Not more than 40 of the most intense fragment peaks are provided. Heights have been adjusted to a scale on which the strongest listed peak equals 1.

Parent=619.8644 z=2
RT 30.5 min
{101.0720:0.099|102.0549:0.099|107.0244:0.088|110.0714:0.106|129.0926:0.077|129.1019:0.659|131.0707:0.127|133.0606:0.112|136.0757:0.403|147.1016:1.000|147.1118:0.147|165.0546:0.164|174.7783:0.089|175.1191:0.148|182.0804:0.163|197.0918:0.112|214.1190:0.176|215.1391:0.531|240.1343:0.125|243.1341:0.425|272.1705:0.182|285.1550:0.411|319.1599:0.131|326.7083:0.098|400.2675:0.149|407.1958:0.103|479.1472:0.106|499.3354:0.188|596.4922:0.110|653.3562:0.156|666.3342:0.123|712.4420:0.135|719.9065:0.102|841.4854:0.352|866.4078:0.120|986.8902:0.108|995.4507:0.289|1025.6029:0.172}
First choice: VNALENVVKPR
Estimated probability: 99%
Modifications: none; Elemental formula: C54H95N17O16; Calculated mass: 1237.7143 Da; Precursor error: -0.0 ppm; Share of listed intensity explained: 27%; Precursor neutral mass: 1237.714 Da; Residues the ladder does not order: V1-N2, N6-V7
Fragment matches: 175.12 (y1), 272.17 (y2), 400.27 (y3), 499.34 (y4), 712.44 (y6), 841.49 (y7), 1025.60 (y9), 214.12 (b2), 285.16 (b3), 197.09 (b2-NH3), 102.05 (immonium E)

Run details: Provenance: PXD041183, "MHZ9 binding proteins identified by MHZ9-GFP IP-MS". The sample analysed here came from Oryza sativa. The study identifies proteins that bind the rice protein MHZ9 by immunoprecipitation and mass spectrometry. Ethylene-treated etiolated seedlings expressing GFP-MHZ9 were to be compared with wild-type seedlings as negative control. Seedlings treated with ethylene, proteins extracted in NP-40 IP buffer, GFP-Trap bead immunoprecipitation, elution in SDS loading buffer; LC-MS/MS on a Q Exactive. Sample details: material: etiolated seedlings; treatment: ethylene; dose: 10 μL/L; time: 8 h ethylene, 2-day-old seedlings; extract: GFP-Trap immunoprecipitation. Peptides were produced with trypsin as the protease. Instrument of acquisition: Q Exactive.